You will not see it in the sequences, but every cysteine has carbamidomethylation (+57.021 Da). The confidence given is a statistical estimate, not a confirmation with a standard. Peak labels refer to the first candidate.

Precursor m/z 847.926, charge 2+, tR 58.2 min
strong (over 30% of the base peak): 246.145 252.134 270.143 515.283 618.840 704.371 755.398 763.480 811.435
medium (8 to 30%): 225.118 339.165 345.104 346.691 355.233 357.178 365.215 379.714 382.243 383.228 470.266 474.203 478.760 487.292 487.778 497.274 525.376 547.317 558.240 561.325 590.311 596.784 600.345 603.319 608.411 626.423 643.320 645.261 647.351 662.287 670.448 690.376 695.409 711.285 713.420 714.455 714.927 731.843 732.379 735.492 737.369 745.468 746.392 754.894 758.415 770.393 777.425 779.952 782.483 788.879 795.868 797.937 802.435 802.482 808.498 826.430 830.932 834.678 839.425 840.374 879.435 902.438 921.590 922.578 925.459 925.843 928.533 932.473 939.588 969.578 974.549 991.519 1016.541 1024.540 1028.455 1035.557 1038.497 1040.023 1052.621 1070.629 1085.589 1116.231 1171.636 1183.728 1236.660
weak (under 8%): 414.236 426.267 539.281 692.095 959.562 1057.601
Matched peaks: y6 737.369, y8 +ST 925.459, y9 +V 1024.540, b5 558.240, b7 +IV 770.393, parent-17^2+ 839.425
Suggested sequence: GLEEEIVSTANEIYK 90%
Theoretical neutral mass: 1693.8410 Da
Intensity explained: 5%
Cleavages seen: 4 of 14
Residues the ladder does not order: G1-E5, S8-T9, A10-K15

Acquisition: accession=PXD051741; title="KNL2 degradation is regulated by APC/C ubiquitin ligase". The material is from Arabidopsis thaliana. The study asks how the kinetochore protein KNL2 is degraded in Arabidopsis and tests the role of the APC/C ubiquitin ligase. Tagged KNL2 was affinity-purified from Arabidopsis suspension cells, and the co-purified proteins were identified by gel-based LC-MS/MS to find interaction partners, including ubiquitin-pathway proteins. Experimental condition: extract: IgG bead affinity purification, in-gel tryptic digest. Protease for the digest: trypsin. MS/MS acquired on maXis.